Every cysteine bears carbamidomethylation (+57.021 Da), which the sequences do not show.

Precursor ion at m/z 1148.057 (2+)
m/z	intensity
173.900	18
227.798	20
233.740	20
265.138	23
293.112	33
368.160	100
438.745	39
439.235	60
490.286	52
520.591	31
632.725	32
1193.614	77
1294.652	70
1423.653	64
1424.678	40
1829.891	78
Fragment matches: 368.160 b(3), 1193.614 y(10), 1294.652 y(11), 490.286 y(4)
Possible sequences: {"YGFVYELETGEQFLETIEK": "low"}
Neutral mass: 2294.099 Da

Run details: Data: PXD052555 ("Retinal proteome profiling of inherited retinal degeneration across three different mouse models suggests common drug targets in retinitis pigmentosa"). The sample originates from Mus musculus. Retinal proteomes of inherited retinal degeneration mouse models were compared with age- and sex-matched wild-type mice to find shared disease pathways and possible drug targets in retinitis pigmentosa. This set holds the rd10 cohort reared in darkness to postnatal day 28, then moved to cyclic light and sampled at postnatal day 38, with 6 rd10 and 6 wild-type retinas analysed by data-dependent acquisition. Sample conditions: material: retina; genotype: wild type; health: healthy; time: postnatal day 38; setting: dark rearing to postnatal day 28, then cyclic light rearing for 9 days; sex: female. The digesting enzyme was trypsin. MS2 spectra: HCD, acquired on Q Exactive.